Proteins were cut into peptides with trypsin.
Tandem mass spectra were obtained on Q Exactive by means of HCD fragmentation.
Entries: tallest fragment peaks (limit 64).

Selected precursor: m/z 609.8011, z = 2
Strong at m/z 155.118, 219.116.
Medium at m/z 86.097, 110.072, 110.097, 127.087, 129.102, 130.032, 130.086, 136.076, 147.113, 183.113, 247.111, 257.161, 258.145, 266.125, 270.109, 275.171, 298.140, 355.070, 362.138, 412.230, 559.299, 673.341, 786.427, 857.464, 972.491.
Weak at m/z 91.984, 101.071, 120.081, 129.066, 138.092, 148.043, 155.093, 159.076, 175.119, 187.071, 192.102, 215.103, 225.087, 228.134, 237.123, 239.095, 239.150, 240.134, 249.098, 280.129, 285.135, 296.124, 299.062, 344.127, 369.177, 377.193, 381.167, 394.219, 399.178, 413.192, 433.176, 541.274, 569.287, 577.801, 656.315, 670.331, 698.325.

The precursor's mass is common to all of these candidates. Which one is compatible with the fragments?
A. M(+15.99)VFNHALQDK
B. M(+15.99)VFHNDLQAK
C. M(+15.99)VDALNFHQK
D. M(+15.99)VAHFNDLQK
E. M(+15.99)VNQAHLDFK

C, namely M(+15.99)VDALNFHQK.

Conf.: high
Identified fragments: imm. L/I 86.097, imm. Q 101.071, imm. H 110.072, imm. F 120.081, y1-H2O 129.102, y1-NH3 130.086, y1 147.113, int. DA-CO 159.076, b2-CH4SO 183.113, int. DA 187.071, int. VD 215.103, a2 219.116, int. LN 228.134, b2 247.111, y2-H2O 257.161, y2-NH3 258.145, int. HQ 266.125, y2 275.171, int. FH 285.135, b3-CH4SO 298.140, b3-H2O 344.127, b3 362.138, b4-CH4SO 369.177, y3-H2O 394.219, int. NFH 399.178, y3 412.230, int. FHQ 413.192, b4 433.176, y4 559.299, precursor-CH4SO++ 577.801, y5-NH3 656.315, y5 673.341, y6 786.427, y7 857.464, y8 972.491